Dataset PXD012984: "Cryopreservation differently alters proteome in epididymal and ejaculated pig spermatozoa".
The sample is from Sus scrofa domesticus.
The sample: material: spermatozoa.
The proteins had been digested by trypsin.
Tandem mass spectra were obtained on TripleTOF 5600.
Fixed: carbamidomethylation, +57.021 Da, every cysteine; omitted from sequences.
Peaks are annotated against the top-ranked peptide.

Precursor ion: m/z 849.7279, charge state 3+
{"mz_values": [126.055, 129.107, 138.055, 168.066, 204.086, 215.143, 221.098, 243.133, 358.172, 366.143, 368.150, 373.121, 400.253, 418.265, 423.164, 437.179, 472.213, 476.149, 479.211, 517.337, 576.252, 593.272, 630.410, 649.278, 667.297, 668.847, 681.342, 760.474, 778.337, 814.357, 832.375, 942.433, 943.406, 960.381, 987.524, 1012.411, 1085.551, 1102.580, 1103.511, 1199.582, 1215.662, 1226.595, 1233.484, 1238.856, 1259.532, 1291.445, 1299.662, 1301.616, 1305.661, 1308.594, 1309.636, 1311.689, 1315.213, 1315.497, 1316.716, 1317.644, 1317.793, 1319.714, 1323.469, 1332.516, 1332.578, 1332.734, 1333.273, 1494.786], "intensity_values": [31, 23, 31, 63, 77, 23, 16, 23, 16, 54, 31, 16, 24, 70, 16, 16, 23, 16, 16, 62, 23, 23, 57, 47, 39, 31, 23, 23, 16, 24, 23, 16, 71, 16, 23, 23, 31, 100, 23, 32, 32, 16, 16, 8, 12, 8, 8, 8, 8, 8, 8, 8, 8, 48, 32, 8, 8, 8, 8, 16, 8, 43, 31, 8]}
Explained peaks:
mz,ion
418.265,y4
517.337,y5
630.410,y6
1102.580,y10
1215.662,y11
1316.716,y12
368.150,b3
667.297,b6
814.357,b7
1332.516,b11
400.253,y4-H2O
1085.551,y10-NH3
1299.662,y12-NH3
649.278,b6-H2O
1315.497,b11-NH3
Proposed sequence: ETHPMAFQCETLDNNEIVATVK
Match confidence: 0.90
Mods: only the fixed ones
Chemical formula: C108H171N29O38S2
Matched intensity: 37%
Bond coverage: 9 of 21
Measured neutral mass: 2546.162 Da
Order not shown by the fragments: E1-H3, P4-A6, Q8-E10, D13-E16, A19-K22